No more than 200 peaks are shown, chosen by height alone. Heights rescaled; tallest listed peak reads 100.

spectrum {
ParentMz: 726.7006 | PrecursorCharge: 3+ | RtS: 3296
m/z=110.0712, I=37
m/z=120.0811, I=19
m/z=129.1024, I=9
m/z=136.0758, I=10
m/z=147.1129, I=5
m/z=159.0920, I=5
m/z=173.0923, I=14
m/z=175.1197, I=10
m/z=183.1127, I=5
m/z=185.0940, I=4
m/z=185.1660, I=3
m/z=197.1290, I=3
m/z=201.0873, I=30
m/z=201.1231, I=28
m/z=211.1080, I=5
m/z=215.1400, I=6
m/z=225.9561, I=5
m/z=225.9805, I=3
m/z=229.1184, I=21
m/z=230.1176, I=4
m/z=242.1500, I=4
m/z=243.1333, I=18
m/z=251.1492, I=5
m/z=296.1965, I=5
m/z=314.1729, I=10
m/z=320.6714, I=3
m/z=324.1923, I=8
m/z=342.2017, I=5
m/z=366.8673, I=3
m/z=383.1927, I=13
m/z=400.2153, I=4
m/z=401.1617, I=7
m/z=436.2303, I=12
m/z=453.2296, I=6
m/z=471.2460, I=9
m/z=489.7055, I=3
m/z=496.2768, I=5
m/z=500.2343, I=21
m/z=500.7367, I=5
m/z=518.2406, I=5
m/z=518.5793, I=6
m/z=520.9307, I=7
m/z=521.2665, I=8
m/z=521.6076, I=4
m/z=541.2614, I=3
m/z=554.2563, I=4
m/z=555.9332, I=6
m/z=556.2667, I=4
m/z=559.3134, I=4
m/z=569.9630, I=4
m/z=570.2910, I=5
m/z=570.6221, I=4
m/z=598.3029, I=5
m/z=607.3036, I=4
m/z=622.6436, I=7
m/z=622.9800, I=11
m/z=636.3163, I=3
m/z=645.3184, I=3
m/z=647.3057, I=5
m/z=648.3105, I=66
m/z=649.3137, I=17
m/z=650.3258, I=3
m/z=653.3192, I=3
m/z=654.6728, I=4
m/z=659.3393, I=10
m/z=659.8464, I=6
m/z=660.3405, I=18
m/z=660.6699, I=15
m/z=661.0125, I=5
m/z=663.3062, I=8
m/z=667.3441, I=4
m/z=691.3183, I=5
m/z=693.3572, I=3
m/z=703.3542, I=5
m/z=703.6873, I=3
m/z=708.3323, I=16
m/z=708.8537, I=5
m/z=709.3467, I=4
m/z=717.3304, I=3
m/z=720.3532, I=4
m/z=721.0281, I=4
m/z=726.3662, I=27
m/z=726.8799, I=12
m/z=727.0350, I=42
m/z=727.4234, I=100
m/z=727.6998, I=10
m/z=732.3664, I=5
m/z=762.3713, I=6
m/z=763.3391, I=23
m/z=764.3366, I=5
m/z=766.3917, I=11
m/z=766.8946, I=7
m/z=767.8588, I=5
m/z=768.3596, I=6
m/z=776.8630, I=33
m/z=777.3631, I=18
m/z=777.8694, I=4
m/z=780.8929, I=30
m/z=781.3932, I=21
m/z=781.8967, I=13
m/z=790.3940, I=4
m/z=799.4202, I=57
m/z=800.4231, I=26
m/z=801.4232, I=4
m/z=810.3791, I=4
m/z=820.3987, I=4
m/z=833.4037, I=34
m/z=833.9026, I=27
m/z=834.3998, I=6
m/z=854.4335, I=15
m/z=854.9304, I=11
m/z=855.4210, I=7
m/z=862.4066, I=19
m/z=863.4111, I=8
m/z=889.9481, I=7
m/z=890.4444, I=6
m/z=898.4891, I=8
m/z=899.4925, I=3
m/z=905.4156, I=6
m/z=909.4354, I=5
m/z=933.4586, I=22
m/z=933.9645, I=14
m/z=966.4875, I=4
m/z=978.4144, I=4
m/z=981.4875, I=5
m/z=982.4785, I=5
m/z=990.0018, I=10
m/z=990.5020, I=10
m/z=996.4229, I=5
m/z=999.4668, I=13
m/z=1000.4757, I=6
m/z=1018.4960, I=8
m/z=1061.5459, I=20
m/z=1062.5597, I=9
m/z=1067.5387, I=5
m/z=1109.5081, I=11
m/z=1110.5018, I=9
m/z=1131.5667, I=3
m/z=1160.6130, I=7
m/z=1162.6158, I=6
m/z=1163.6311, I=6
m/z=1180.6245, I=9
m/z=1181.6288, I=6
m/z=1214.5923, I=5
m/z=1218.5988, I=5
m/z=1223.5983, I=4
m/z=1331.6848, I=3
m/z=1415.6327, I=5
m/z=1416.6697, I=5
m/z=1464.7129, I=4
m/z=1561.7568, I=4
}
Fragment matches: 175.12: y1 | 799.42: y6 | 400.22: y6++ | 898.49: y7 | 1061.55: y8 | 1160.61: y9 | 732.37: y12++ | 780.89: y13++ | 854.43: y14++ | 229.12: b2 | 342.20: b3 | 471.25: b4 | 966.49: y16-H2O++ | 211.11: b2-H2O | 324.19: b3-H2O | 453.23: b4-H2O | 855.42: b15-H2O++ | 201.12: a2 | 721.03: precursor-NH3+++ | 500.23: PSSEV internal | 110.07: immonium H | 120.08: immonium F | 136.08: immonium Y | 781.39: y13++ 13C | 781.90: y13++ 13C2 | 800.42: y6 13C | 801.42: y6 13C2 | 854.93: y14++ 13C | 899.49: y7 13C
Putative IDs: {"EVLEFPSSEVYVPHNIYR": "high"}
Modifications: none
Theoretical neutral mass: 2177.0793 Da
Precursor error: +0.3 ppm
Intensity explained: 27%
Cleavages seen: 10 of 17
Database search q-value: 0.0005
Order not fixed by the main ion series: E1-V2, S7-E9, P13-Y17

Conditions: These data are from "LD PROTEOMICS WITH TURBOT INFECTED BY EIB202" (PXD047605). Organism of origin: Scophthalmus maximus. Recorded for this sample: material: liver lipid droplets; time: 48 hours post-injection; treatment: PBS injection (control). For digestion, trypsin was used. Setup: Q Exactive HF, HCD.